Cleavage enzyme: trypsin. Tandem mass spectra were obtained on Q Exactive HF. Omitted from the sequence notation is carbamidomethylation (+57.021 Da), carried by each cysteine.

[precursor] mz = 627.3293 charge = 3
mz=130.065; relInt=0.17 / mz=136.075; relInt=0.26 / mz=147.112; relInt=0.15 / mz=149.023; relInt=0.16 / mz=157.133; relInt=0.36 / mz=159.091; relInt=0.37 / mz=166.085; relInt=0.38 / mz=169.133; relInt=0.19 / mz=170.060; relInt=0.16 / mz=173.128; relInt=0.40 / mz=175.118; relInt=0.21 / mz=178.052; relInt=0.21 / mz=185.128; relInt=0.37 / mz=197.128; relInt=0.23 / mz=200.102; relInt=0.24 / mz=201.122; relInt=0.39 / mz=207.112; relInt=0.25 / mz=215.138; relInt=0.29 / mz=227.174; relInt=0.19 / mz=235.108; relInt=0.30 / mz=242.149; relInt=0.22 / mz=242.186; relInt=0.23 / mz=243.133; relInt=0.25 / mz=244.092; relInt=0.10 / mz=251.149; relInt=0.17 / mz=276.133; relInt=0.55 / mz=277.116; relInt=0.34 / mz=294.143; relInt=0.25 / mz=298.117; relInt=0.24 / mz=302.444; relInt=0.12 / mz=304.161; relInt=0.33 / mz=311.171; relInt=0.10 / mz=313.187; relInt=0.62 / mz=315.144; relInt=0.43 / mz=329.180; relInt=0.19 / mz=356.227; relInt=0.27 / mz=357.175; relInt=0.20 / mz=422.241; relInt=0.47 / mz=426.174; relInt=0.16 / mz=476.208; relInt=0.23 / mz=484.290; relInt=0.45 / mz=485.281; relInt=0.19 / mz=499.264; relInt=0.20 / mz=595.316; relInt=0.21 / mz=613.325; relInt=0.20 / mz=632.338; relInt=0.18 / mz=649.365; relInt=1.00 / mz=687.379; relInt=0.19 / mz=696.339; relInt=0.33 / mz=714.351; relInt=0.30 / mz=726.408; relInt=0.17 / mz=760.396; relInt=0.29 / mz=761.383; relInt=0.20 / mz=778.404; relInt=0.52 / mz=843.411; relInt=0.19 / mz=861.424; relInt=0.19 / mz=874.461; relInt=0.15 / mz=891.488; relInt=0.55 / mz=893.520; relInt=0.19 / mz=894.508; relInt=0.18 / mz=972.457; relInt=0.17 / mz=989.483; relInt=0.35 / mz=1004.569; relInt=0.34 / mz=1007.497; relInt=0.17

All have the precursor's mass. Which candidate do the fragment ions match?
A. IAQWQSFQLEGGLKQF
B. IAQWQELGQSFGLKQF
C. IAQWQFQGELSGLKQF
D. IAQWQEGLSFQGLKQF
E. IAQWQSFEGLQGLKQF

A fits best. How many b and y ions does each candidate match? 12 for A, 6 for B, 6 for C, 6 for D and 8 for E.

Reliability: confident, 99%
What each peak is: y1 +F = 166.085; y2 +Q = 294.143; y3 +K = 422.241; y6 +GGL = 649.365; y7 +E = 778.404; y8 +L = 891.488; b2 +IA = 185.128; b3 +Q = 313.187; b4 +W = 499.264; b6 +QS = 714.351; b7 +F = 861.424; b8 +Q = 989.483; y2-H2O = 276.133; y2-NH3 = 277.116; y6-NH3 = 632.338; y7-H2O = 760.396; y7-NH3 = 761.383; y8-NH3 = 874.461; b6-H2O = 696.339; b7-H2O = 843.411; b8-NH3 = 972.457; a2 = 157.133; int. AQ = 200.102; int. SF-CO = 207.112; int. LE-CO = 215.138; int. SF = 235.108; int. QL = 242.149; int. LK = 242.186; int. LE = 243.133; int. EGG = 244.092; int. QW = 315.144; int. GGLK = 356.227; int. LEGG = 357.175; Imm-W = 159.091